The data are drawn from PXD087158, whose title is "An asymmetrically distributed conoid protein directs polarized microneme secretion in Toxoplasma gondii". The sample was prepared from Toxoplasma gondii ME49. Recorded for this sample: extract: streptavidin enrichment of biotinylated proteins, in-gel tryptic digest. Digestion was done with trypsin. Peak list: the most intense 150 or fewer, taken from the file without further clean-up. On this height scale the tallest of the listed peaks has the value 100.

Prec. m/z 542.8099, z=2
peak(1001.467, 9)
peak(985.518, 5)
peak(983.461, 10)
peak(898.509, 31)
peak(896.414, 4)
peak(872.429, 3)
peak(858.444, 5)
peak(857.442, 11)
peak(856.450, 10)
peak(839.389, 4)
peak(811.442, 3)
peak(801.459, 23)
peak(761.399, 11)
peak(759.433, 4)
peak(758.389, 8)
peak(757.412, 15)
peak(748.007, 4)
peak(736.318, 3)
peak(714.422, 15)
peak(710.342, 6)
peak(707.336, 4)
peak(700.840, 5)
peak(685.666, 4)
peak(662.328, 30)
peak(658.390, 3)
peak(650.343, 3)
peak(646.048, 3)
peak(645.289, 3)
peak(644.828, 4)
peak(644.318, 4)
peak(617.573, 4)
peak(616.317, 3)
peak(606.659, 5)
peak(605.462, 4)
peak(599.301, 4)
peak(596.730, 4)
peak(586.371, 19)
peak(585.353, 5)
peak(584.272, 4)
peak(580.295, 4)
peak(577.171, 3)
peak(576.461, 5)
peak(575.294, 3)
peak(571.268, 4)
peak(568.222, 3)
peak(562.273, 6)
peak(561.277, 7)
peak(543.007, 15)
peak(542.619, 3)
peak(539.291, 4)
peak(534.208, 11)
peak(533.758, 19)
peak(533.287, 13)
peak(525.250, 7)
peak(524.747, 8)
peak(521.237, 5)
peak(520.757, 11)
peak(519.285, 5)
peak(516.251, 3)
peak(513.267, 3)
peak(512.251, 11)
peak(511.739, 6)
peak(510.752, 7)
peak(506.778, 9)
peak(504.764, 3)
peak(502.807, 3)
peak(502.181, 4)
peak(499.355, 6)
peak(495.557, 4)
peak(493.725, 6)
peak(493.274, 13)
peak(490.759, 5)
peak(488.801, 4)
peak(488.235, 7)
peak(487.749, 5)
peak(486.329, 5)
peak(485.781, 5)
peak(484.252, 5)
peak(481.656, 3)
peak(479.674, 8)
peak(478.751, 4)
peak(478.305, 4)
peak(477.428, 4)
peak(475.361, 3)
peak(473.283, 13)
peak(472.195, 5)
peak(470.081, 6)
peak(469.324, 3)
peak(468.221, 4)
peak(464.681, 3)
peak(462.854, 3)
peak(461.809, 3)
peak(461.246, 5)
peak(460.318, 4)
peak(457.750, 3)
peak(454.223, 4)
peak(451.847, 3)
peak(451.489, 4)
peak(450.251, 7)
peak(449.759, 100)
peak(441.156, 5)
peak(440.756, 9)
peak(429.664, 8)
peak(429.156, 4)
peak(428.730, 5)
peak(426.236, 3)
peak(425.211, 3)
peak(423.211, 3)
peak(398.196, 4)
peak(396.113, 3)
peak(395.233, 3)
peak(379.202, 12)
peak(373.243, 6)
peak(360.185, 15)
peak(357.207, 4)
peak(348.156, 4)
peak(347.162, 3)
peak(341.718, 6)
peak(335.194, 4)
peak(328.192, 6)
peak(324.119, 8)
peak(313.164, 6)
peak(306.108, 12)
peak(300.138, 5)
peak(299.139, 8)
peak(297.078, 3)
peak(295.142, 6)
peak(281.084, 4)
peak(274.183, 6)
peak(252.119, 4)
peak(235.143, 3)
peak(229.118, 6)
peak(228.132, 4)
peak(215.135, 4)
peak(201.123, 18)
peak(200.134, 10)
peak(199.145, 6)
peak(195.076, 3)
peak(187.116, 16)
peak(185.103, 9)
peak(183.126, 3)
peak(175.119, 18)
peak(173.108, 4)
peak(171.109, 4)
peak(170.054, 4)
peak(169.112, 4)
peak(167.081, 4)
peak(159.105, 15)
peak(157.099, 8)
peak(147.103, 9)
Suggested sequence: VSPSQLLGQR
How sure: near certain, 99%
Modified residues: none | Molecular formula: C46H81N15O15 | Calculated mass: 1083.6037 Da | Error: +1.5 ppm | Share of listed intensity explained: 23% | Backbone bonds with an ion: 7 of 9 | Observed mass: 1083.605 Da | Residues the ladder does not order: L7-Q9
Peak labels: [(175.119, "y1"), (426.236, "internal-PSQL"), (440.756, "y8-18(2+)"), (449.759, "y8(2+)"), (473.283, "y4"), (493.274, "y9(2+)"), (586.371, "y5"), (714.422, "y6"), (801.459, "y7"), (898.509, "y8")]